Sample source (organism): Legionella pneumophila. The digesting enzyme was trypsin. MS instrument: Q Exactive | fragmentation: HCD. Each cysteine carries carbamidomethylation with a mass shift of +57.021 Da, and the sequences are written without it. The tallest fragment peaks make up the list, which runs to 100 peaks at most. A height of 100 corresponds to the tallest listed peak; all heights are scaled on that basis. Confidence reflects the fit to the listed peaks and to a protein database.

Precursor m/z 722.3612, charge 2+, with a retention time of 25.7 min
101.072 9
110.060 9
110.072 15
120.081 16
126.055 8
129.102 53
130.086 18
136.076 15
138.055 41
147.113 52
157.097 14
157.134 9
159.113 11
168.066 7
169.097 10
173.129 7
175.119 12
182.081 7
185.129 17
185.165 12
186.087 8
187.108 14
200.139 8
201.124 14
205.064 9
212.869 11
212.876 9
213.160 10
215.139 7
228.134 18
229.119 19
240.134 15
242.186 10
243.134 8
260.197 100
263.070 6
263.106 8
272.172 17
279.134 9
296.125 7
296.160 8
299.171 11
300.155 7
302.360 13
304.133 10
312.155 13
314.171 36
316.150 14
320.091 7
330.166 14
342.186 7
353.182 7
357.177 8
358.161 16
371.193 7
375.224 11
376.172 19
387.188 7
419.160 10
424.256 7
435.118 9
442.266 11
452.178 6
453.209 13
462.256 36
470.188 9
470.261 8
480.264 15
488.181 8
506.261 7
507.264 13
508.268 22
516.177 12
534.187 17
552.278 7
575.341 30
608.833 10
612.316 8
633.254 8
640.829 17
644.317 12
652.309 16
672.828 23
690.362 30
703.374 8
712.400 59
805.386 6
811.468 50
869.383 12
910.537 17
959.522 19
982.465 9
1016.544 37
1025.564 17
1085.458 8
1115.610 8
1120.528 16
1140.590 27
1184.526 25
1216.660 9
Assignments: 147.113 y(1)+ | 260.197 y(2)+ | 375.224 y(3)+ | 462.256 y(4)+ | 575.341 y(5)+ | 712.400 y(6)+ | 811.468 y(7)+ | 910.537 y(8)+ | 1025.564 y(9)+ | 1140.590 y(10)+ | 644.317 y(11)++ | 672.828 y(12)++ | 157.097 b(2)+ | 304.133 b(3)+ | 419.160 b(4)+ | 534.187 b(5)+ | 633.254 b(6)+ | 869.383 b(8)+ | 982.465 b(9)+ | 1184.526 b(11)+ | 130.086 y(1)-NH3+ | 242.186 y(2)-H2O+ | 612.316 y(11)-CH4SO++ | 640.829 y(12)-CH4SO++ | 240.134 b(3)-CH4SO+ | 470.188 b(5)-CH4SO+ | 516.177 b(5)-H2O+ | 805.386 b(8)-CH4SO+ | 1120.528 b(11)-CH4SO+ | 129.102 a(2)+ | 690.362 precursor-CH4SO++ | 173.129 internal LS-CO | 201.124 internal LS | 205.064 internal GM[Oxidation] | 229.119 internal DL | 263.070 internal M[Oxidation]D | 314.171 internal DVV | 316.150 internal LSD | 320.091 internal GM[Oxidation]D | 435.118 internal GM[Oxidation]DD | 453.209 internal HLSD | 110.072 immonium H
Leading candidate: VGM[Oxidation]DDVVHLSDLK [very strong]
Modified residues: oxidation on M3; Formula: C61H102N16O22S; Error: +0.2 ppm; Matched intensity: 57%; Bonds covered: 12 of 12; Order taken from the database: none